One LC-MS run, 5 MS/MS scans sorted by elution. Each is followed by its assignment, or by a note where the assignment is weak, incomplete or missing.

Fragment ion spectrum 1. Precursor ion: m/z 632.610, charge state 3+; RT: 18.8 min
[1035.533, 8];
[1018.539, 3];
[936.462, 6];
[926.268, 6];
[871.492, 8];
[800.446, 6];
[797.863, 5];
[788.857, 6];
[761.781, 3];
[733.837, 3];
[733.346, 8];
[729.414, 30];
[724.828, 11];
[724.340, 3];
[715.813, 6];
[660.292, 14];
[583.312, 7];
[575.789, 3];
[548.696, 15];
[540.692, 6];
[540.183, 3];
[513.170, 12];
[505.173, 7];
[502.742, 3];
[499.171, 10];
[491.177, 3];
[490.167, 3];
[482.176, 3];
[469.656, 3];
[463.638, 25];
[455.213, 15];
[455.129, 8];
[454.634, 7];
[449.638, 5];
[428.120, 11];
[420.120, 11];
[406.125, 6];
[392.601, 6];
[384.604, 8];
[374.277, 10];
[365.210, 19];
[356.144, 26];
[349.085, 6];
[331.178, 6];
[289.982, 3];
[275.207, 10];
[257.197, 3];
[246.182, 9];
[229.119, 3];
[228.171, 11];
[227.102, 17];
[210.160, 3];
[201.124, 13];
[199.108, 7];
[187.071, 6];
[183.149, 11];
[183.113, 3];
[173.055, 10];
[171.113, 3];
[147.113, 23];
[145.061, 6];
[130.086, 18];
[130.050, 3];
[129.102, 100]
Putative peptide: DGEEGEEAAVAAPEEVKK plus a calcium ion in place of two protons (+37.947 Da), site not determined, good, 90%
Fragment annotation:
[1035.533, 8] <unassigned>;
[1018.539, 3] <unassigned>;
[936.462, 6] <unassigned>;
[926.268, 6] <b9>;
[871.492, 8] <y8>;
[800.446, 6] <y7>;
[797.863, 5] <y15 2+>;
[788.857, 6] <y15-H2O 2+>;
[761.781, 3] <unassigned>;
[733.837, 3] <unassigned>;
[733.346, 8] <y14 2+>;
[729.414, 30] <y6>;
[724.828, 11] <y14-NH3 2+>;
[724.340, 3] <y14-H2O 2+>;
[715.813, 6] <unassigned>;
[660.292, 14] <unassigned>;
[583.312, 7] <internal PEEVK>;
[575.789, 3] <unassigned>;
[548.696, 15] <unassigned>;
[540.692, 6] <unassigned>;
[540.183, 3] <unassigned>;
[513.170, 12] <unassigned>;
[505.173, 7] <unassigned>;
[502.742, 3] <unassigned>;
[499.171, 10] <unassigned>;
[491.177, 3] <unassigned>;
[490.167, 3] <unassigned>;
[482.176, 3] <unassigned>;
[469.656, 3] <unassigned>;
[463.638, 25] <unassigned>;
[455.213, 15] <internal PEEV>;
[455.129, 8] <unassigned>;
[454.634, 7] <unassigned>;
[449.638, 5] <unassigned>;
[428.120, 11] <unassigned>;
[420.120, 11] <unassigned>;
[406.125, 6] <unassigned>;
[392.601, 6] <unassigned>;
[384.604, 8] <unassigned>;
[374.277, 10] <y3>;
[365.210, 19] <y6 2+>;
[356.144, 26] <internal PEE>;
[349.085, 6] <unassigned>;
[331.178, 6] <unassigned>;
[289.982, 3] <unassigned>;
[275.207, 10] <y2>;
[257.197, 3] <y2-H2O>;
[246.182, 9] <unassigned>;
[229.119, 3] <unassigned>;
[228.171, 11] <unassigned>;
[227.102, 17] <unassigned>;
[210.160, 3] <unassigned>;
[201.124, 13] <unassigned>;
[199.108, 7] <unassigned>;
[187.071, 6] <unassigned>;
[183.149, 11] <unassigned>;
[183.113, 3] <unassigned>;
[173.055, 10] <b2>;
[171.113, 3] <unassigned>;
[147.113, 23] <y1>;
[145.061, 6] <a2>;
[130.086, 18] <y1-NH3>;
[130.050, 3] <unassigned>;
[129.102, 100] <y1-H2O>

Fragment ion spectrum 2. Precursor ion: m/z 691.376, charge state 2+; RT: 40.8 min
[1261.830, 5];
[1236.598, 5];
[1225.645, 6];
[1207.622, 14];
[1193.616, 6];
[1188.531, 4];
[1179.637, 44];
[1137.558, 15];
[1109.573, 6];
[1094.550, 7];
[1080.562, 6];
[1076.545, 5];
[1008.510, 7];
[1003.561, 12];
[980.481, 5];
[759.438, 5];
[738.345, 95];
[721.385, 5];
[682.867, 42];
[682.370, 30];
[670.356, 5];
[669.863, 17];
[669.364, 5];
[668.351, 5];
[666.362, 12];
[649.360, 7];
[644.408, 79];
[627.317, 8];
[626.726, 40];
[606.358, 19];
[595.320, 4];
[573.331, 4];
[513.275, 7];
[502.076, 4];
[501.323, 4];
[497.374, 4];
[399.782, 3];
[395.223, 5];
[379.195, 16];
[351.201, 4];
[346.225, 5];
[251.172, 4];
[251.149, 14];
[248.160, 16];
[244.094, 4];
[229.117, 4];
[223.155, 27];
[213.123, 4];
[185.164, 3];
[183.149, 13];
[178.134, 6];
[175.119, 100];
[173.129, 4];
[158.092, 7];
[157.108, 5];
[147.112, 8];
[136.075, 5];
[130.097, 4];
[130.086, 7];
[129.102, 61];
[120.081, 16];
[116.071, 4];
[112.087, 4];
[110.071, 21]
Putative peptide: KVEMLDGVTIVR with a sodium ion in place of a proton (+21.982 Da) (unlocalised), tentative, 40%
Fragment annotation:
[1261.830, 5] <unassigned>;
[1236.598, 5] <unassigned>;
[1225.645, 6] <unassigned>;
[1207.622, 14] <unassigned>;
[1193.616, 6] <unassigned>;
[1188.531, 4] <unassigned>;
[1179.637, 44] <unassigned>;
[1137.558, 15] <y10-NH3>;
[1109.573, 6] <unassigned>;
[1094.550, 7] <unassigned>;
[1080.562, 6] <unassigned>;
[1076.545, 5] <unassigned>;
[1008.510, 7] <unassigned>;
[1003.561, 12] <y9>;
[980.481, 5] <unassigned>;
[759.438, 5] <y7>;
[738.345, 95] <b6>;
[721.385, 5] <unassigned>;
[682.867, 42] <p-NH3 2+>;
[682.370, 30] <p-H2O 2+>;
[670.356, 5] <unassigned>;
[669.863, 17] <unassigned>;
[669.364, 5] <unassigned>;
[668.351, 5] <unassigned>;
[666.362, 12] <unassigned>;
[649.360, 7] <unassigned>;
[644.408, 79] <y6>;
[627.317, 8] <unassigned>;
[626.726, 40] <unassigned>;
[606.358, 19] <unassigned>;
[595.320, 4] <b11-H2O 2+>;
[573.331, 4] <unassigned>;
[513.275, 7] <unassigned>;
[502.076, 4] <unassigned>;
[501.323, 4] <unassigned>;
[497.374, 4] <unassigned>;
[399.782, 3] <unassigned>;
[395.223, 5] <unassigned>;
[379.195, 16] <b3>;
[351.201, 4] <a3>;
[346.225, 5] <unassigned>;
[251.172, 4] <unassigned>;
[251.149, 14] <unassigned>;
[248.160, 16] <unassigned>;
[244.094, 4] <unassigned>;
[229.117, 4] <internal LD>;
[223.155, 27] <unassigned>;
[213.123, 4] <unassigned>;
[185.164, 3] <unassigned>;
[183.149, 13] <unassigned>;
[178.134, 6] <unassigned>;
[175.119, 100] <y1>;
[173.129, 4] <unassigned>;
[158.092, 7] <y1-NH3>;
[157.108, 5] <y1-H2O>;
[147.112, 8] <unassigned>;
[136.075, 5] <unassigned>;
[130.097, 4] <unassigned>;
[130.086, 7] <unassigned>;
[129.102, 61] <unassigned>;
[120.081, 16] <unassigned>;
[116.071, 4] <unassigned>;
[112.087, 4] <Imm-R-NH3>;
[110.071, 21] <unassigned>

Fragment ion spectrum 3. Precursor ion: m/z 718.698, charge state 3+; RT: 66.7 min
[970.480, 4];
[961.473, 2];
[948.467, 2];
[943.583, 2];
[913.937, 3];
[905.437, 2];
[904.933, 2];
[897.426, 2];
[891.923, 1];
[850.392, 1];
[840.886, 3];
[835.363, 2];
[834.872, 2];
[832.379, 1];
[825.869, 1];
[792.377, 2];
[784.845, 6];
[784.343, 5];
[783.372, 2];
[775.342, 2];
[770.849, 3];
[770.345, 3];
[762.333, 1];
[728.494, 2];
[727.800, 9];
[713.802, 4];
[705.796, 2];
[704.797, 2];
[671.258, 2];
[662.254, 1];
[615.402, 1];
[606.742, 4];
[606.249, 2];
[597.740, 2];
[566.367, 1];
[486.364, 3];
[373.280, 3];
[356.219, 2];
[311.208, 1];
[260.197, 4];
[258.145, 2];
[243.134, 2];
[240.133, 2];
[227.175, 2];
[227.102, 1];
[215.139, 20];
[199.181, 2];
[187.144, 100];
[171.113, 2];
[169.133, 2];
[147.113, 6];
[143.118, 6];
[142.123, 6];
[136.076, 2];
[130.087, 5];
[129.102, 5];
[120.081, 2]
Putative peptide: TILGSVGAETEDSQIELLLK plus a calcium ion in place of two protons (+37.947 Da), site not determined, good, 90%
Fragment annotation:
[970.480, 4] <y18 2+>;
[961.473, 2] <y18-H2O 2+>;
[948.467, 2] <unassigned>;
[943.583, 2] <y8>;
[913.937, 3] <y17 2+>;
[905.437, 2] <y17-H2O 2+ isotope>;
[904.933, 2] <y17-H2O 2+>;
[897.426, 2] <unassigned>;
[891.923, 1] <unassigned>;
[850.392, 1] <unassigned>;
[840.886, 3] <unassigned>;
[835.363, 2] <unassigned>;
[834.872, 2] <unassigned>;
[832.379, 1] <unassigned>;
[825.869, 1] <unassigned>;
[792.377, 2] <y14 2+>;
[784.845, 6] <unassigned>;
[784.343, 5] <unassigned>;
[783.372, 2] <y14-H2O 2+>;
[775.342, 2] <unassigned>;
[770.849, 3] <unassigned>;
[770.345, 3] <unassigned>;
[762.333, 1] <unassigned>;
[728.494, 2] <y6>;
[727.800, 9] <unassigned>;
[713.802, 4] <unassigned>;
[705.796, 2] <unassigned>;
[704.797, 2] <unassigned>;
[671.258, 2] <unassigned>;
[662.254, 1] <unassigned>;
[615.402, 1] <y5>;
[606.742, 4] <unassigned>;
[606.249, 2] <unassigned>;
[597.740, 2] <unassigned>;
[566.367, 1] <unassigned>;
[486.364, 3] <y4>;
[373.280, 3] <y3>;
[356.219, 2] <internal IEL>;
[311.208, 1] <unassigned>;
[260.197, 4] <y2>;
[258.145, 2] <internal LGS>;
[243.134, 2] <internal IE>;
[240.133, 2] <internal LGS-H2O>;
[227.175, 2] <internal IL>;
[227.102, 1] <unassigned>;
[215.139, 20] <b2>;
[199.181, 2] <internal IL-CO>;
[187.144, 100] <y3 2+>;
[171.113, 2] <internal LG>;
[169.133, 2] <unassigned>;
[147.113, 6] <y1>;
[143.118, 6] <internal LG-CO>;
[142.123, 6] <unassigned>;
[136.076, 2] <unassigned>;
[130.087, 5] <y1-NH3>;
[129.102, 5] <y1-H2O>;
[120.081, 2] <unassigned>

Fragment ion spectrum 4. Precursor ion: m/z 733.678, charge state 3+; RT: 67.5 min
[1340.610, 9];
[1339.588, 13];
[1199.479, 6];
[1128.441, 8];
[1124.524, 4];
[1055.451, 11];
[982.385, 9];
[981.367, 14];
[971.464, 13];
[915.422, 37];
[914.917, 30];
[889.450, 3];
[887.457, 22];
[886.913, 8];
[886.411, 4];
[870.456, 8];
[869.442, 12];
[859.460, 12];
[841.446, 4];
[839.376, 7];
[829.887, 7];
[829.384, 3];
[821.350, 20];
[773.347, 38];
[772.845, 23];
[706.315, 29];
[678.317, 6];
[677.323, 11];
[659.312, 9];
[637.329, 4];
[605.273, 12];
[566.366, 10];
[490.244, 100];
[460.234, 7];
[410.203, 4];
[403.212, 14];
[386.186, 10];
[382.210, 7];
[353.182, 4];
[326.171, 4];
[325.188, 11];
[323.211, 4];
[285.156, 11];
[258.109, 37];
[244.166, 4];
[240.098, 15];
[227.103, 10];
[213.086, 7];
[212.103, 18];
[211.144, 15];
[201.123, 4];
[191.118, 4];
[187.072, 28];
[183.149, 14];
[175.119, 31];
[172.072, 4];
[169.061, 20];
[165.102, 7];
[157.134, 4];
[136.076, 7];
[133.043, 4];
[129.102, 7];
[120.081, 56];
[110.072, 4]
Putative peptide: no reliable match

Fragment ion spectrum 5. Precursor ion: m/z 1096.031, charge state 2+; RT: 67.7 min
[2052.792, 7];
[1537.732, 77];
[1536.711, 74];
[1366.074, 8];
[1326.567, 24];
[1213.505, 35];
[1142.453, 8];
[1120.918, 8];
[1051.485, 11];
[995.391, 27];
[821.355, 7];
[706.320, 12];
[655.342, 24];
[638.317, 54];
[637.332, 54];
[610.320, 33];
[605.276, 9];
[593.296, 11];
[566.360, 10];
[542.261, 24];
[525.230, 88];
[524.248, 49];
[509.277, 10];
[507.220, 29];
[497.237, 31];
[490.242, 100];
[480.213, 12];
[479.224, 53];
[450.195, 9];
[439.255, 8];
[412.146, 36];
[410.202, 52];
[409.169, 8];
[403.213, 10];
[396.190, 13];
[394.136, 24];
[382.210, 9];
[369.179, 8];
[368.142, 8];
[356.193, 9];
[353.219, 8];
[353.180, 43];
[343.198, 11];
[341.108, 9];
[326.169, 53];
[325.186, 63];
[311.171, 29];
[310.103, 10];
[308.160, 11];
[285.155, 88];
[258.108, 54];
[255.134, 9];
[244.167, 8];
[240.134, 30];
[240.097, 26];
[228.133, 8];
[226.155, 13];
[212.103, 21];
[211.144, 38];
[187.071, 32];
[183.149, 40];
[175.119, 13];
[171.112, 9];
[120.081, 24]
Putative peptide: EGALGNIPIIAFC(+71.04)DTDSPMR, good, 90%
Mods: propionamide on C13 | Formula: C94H151N25O31S2
Fragment annotation:
[2052.792, 7] <unassigned>;
[1537.732, 77] <unassigned>;
[1536.711, 74] <y13>;
[1366.074, 8] <unassigned>;
[1326.567, 24] <y11>;
[1213.505, 35] <y10>;
[1142.453, 8] <y9>;
[1120.918, 8] <unassigned>;
[1051.485, 11] <unassigned>;
[995.391, 27] <y8>;
[821.355, 7] <y7>;
[706.320, 12] <y6>;
[655.342, 24] <b7>;
[638.317, 54] <b7-NH3>;
[637.332, 54] <b7-H2O>;
[610.320, 33] <unassigned>;
[605.276, 9] <y5>;
[593.296, 11] <unassigned>;
[566.360, 10] <unassigned>;
[542.261, 24] <b6>;
[525.230, 88] <b6-NH3>;
[524.248, 49] <b6-H2O>;
[509.277, 10] <unassigned>;
[507.220, 29] <unassigned>;
[497.237, 31] <unassigned>;
[490.242, 100] <y4>;
[480.213, 12] <unassigned>;
[479.224, 53] <unassigned>;
[450.195, 9] <unassigned>;
[439.255, 8] <unassigned>;
[412.146, 36] <unassigned>;
[410.202, 52] <b5-H2O>;
[409.169, 8] <unassigned>;
[403.213, 10] <y3>;
[396.190, 13] <unassigned>;
[394.136, 24] <unassigned>;
[382.210, 9] <internal GNIP>;
[369.179, 8] <unassigned>;
[368.142, 8] <unassigned>;
[356.193, 9] <internal ALGN>;
[353.219, 8] <unassigned>;
[353.180, 43] <b4-H2O>;
[343.198, 11] <unassigned>;
[341.108, 9] <unassigned>;
[326.169, 53] <unassigned>;
[325.186, 63] <internal NIP>;
[311.171, 29] <unassigned>;
[310.103, 10] <unassigned>;
[308.160, 11] <unassigned>;
[285.155, 88] <internal LGN>;
[258.108, 54] <b3>;
[255.134, 9] <unassigned>;
[244.167, 8] <unassigned>;
[240.134, 30] <unassigned>;
[240.097, 26] <b3-H2O>;
[228.133, 8] <internal NI>;
[226.155, 13] <unassigned>;
[212.103, 21] <unassigned>;
[211.144, 38] <internal IP>;
[187.071, 32] <b2>;
[183.149, 40] <internal IP-CO>;
[175.119, 13] <y1>;
[171.112, 9] <internal LG>;
[120.081, 24] <Imm-F>

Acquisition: Sample from Arabidopsis thaliana. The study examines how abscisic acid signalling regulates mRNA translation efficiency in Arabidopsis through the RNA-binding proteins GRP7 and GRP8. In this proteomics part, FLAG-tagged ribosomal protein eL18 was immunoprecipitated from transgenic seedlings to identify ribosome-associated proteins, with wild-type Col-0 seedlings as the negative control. Experimental condition: material: seedlings, 3 days old; strain: Col-0; genotype: pACTIN2::FLAG-eL18y transgenic; extract: anti-FLAG immunoprecipitate; method: in-gel digest, nanoLC-MS/MS Q Exactive. Proteins were cut into peptides with trypsin. The peptide ions were fragmented by HCD.